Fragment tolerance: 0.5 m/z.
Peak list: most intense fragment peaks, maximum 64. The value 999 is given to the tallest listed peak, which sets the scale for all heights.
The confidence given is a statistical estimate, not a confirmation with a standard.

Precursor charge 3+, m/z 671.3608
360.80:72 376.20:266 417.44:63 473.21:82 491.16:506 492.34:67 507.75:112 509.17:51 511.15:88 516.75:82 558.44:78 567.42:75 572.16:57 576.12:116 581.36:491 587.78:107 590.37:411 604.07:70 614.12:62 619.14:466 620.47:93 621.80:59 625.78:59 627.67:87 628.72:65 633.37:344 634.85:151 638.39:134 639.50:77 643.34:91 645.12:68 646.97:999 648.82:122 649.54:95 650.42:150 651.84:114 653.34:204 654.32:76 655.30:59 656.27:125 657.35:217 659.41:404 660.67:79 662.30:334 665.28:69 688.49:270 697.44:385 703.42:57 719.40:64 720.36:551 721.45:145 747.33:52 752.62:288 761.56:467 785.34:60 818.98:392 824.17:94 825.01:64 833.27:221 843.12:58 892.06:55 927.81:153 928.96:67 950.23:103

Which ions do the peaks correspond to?
376.20 [y1 +K[+229.1629]]; 491.16 [y2 +D]; 619.14 [y3 +Q]; 720.36 [y4 +T]; 833.27 [y5 +I]; 614.12 [y8^2+ +C[+57.0215]SF]; 785.34 [b5]; 516.75 [b7^2+ +C[+57.0215]S]; 590.37 [b8^2+ +F]; 646.97 [b9^2+ +I]; 697.44 [b10^2+ +T]; 761.56 [b11^2+ +Q]; 818.98 [b12^2+ +D]; 507.75 [b7-18^2+]; 581.36 [b8-18^2+]; 688.49 [b10-18^2+]; 473.21 [b6^2+ or y2-18]; 492.34 [y2 13C]; 721.45 [y4 13C]

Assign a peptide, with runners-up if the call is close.
[+229.1629]-HASFLC[+57.0215]SFITQDK[+229.1629] (prob. 0.99)